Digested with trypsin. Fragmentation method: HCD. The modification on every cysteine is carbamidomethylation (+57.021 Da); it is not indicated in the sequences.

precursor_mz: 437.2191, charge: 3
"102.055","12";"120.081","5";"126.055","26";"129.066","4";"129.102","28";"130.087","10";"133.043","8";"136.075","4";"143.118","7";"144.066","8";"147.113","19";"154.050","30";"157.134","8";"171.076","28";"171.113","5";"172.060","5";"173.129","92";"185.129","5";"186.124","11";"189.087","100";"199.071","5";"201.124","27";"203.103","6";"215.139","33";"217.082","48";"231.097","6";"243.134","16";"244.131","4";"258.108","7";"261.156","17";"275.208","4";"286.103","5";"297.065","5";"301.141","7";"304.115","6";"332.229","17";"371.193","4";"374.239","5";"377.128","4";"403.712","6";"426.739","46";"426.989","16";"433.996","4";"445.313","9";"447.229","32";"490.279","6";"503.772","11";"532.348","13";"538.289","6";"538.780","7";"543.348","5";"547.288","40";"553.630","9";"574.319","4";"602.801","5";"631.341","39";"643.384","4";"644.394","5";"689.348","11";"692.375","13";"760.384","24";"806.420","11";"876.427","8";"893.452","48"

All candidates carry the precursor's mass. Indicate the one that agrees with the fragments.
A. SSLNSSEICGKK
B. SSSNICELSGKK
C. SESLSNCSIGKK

Candidate C: SESLSNCSIGKK.

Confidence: 99%
Peak annotations: a2 = 189.09; int SL-CO = 173.13; y8 = 893.45; b2 = 217.08; y10²⁺ = 547.29; y8²⁺ = 447.23; y1-H2O = 129.10; int SL = 201.12; y1 = 147.11; y3 = 332.23; y6 = 692.38; y5 = 532.35; immonium E = 102.06; y7 = 806.42; y9²⁺ = 503.77; int GK = 186.12; y1-NH3 = 130.09; y4 = 445.31; immonium C(cam) = 133.04; y8-NH3 = 876.43; int IG-CO = 143.12; b3 = 304.12; y7²⁺ = 403.71; b2-H2O = 199.07; b3-H2O = 286.10; y11-H2O²⁺ = 602.80; int IG = 171.11; y2 = 275.21